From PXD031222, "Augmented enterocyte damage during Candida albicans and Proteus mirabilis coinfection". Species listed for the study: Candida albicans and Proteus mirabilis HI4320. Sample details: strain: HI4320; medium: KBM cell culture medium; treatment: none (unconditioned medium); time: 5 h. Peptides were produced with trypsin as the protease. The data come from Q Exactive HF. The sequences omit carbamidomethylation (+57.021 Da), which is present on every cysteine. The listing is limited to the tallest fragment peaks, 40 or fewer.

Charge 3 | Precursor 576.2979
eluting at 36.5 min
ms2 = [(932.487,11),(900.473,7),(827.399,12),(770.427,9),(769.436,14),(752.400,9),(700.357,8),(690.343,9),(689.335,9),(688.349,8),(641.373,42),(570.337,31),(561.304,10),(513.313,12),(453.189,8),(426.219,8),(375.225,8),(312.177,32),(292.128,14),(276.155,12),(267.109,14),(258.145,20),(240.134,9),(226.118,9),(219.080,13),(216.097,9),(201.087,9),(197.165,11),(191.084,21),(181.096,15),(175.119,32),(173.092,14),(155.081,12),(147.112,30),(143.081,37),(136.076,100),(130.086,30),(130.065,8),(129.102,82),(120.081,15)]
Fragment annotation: 129.10: y1-H2O | 130.09: y1-NH3 | 147.11: y1 | 258.15: y2-H2O | 276.16: y2 | 375.23: y3 | 561.30: y4 | 690.34: y5 | 700.36: b6 | 827.40: y6 | 900.47: b8
Best hit: KLNTQDTVHEWVEK, 0.99
Mods: none | Chemical formula: C76H119N21O25 | Calculated mass: 1725.8686 Da | Mass error: +1.9 ppm | Explained intensity: 30% | Protein: Tyrosine--tRNA ligase (tyrS, B4EWL6) | Position in protein: 94-107 | Protein's organism: Proteus mirabilis
Further peaks fit a co-eluting peptide: SMYQAGPAGIR (2+), giving 175.12: y1 | 219.08: b2 | 513.31: y5 | 570.34: y6 | 641.37: y7 | 932.49: y9